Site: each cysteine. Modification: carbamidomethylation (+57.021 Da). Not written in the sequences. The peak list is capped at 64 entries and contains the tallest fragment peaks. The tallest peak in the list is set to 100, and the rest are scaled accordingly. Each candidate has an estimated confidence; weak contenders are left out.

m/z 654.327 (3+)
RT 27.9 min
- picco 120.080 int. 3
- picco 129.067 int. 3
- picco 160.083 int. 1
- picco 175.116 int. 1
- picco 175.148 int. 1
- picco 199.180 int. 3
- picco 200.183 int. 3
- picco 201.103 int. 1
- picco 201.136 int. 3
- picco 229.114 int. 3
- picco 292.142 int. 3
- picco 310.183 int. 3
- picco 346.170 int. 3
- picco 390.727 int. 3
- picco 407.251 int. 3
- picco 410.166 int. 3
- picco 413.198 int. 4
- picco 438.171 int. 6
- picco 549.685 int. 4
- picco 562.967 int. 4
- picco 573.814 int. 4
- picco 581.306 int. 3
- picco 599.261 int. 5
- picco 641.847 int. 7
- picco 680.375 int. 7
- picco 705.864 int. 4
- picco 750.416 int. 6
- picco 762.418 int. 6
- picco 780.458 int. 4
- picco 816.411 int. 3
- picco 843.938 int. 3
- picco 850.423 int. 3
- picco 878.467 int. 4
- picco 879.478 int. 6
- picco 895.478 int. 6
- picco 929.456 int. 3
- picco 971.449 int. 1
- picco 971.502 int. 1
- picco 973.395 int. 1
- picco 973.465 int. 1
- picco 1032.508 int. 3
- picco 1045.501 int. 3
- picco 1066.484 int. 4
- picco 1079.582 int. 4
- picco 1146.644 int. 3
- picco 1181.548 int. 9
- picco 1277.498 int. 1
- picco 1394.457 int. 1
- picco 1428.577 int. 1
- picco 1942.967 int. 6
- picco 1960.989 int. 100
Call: [Gln->pyro-Glu]-QYYLQHIHDHQLQVR 0.90
Modified residues: cyclisation to pyroglutamate on the N-terminus
Bonds covered: 8 of 14
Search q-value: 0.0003
Protein's organism: Actinidia chinensis
Observed mass: 1959.959 Da
Order taken from the database: Q1-Y2, H6-I7, H10-V14
Interpreted peaks:
* 175.116 = y1+
* 390.727 = y6++
* 410.166 = a3+
* 438.171 = b3+
* 562.967 = y13+++
* 641.847 = y10++
* 705.864 = y11++
* 762.418 = y12++
* 780.458 = y6+
* 843.938 = y13++
* 895.478 = y7+
* 929.456 = b7+
* 1181.548 = b9+
* 1960.989 = precursor+

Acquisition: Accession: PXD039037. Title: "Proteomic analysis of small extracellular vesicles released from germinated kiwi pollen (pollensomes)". The sample was taken from Actinidia chinensis. Experimental condition: material: extracellular vesicles from pollen; treatment: germinated pollen; medium: germination medium (10% sucrose, boric acid, calcium nitrate). Digestion was done with trypsin. Tandem mass spectra were obtained on TripleTOF 6600.